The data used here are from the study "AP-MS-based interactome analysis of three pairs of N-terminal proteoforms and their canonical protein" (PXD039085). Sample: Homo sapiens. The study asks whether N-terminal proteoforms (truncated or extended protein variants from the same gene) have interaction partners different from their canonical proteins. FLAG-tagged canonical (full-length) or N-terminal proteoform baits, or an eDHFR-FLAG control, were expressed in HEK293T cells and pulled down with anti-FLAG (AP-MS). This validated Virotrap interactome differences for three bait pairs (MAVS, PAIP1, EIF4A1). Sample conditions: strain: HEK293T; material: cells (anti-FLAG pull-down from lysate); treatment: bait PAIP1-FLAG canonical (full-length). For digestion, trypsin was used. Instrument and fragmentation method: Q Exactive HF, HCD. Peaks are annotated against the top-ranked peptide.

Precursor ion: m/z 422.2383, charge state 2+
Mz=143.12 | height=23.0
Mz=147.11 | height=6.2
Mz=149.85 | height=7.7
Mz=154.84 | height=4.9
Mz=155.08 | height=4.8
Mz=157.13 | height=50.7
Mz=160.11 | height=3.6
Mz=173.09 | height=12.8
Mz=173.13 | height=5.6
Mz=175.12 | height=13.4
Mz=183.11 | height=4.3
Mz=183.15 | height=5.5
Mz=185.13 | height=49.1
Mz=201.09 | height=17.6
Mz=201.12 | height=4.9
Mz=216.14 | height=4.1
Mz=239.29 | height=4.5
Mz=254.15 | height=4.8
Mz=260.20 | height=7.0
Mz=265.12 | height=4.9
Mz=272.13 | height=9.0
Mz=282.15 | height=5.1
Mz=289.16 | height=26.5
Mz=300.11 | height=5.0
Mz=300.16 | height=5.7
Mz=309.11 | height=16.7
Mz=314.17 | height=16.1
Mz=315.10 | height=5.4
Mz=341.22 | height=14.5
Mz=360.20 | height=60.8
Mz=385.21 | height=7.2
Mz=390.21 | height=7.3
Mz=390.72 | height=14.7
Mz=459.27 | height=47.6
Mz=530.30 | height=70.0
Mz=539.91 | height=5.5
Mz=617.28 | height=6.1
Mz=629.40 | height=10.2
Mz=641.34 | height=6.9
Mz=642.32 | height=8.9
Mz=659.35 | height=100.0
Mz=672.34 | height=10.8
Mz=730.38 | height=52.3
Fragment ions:
175.12: y1
289.16: y3
360.20: y4
459.27: y5
530.30: y6
659.35: y7
730.38: y8
185.13: b2
314.17: b3
385.21: b4
641.34: y7-H2O
642.32: y7-NH3
157.13: a2
173.09: int(AE-CO)
201.09: int(AE)
282.15: int(EAV-H2O)
300.16: int(EAV)
Peptide call: LAEAVAGGR
Confidence: confident
PTMs: none
Elemental formula: C35H62N12O12
Precursor mass error: +1.2 ppm
Explained intensity: 73%
Cleavages seen: 7 of 8
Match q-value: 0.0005
Species: Homo sapiens
Measured neutral mass: 842.462 Da
Order taken from the database: none